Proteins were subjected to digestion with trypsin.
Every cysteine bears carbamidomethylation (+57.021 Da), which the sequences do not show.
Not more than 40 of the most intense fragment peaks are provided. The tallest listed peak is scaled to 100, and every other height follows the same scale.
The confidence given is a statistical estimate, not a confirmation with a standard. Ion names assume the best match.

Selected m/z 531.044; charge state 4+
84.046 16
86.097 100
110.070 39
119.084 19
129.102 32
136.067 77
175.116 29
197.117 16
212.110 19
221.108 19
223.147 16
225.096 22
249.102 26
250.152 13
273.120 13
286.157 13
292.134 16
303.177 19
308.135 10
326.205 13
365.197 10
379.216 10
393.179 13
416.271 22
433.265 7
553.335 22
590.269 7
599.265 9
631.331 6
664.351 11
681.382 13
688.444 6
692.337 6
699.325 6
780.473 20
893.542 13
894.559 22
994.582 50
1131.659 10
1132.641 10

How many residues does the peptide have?
18 amino acid residues.

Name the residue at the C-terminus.
R, arginine.

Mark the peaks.
175.116 y1 +R, 303.177 y2 +Q, 416.271 y3 +I, 553.335 y4 +H, 681.382 y5 +Q, 780.473 y6 +V, 893.542 y7 +L, 994.582 y8 +T, 1131.659 y9 +H, 286.157 y2-NH3, 664.351 y5-NH3, 292.134 internal QY, 365.197 internal VQH, 379.216 internal QHI, 393.179 internal TQY, 84.046 imm. Q-NH3, 86.097 imm. L/I, 110.070 imm. H

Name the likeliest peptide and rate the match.
1. IGVITQYQSHTLVQHIQR, high

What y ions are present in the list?
y1, y2, y3, y4, y5, y6, y7, y8 and y9.

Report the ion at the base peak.
Assignment for m/z 86.097: imm. L/I, i.e. the immonium ion of leucine or isoleucine.

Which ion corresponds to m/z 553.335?
Ion: y4. m/z: 553.335. Corresponds to the last 4 residues (HIQR), charge 1+.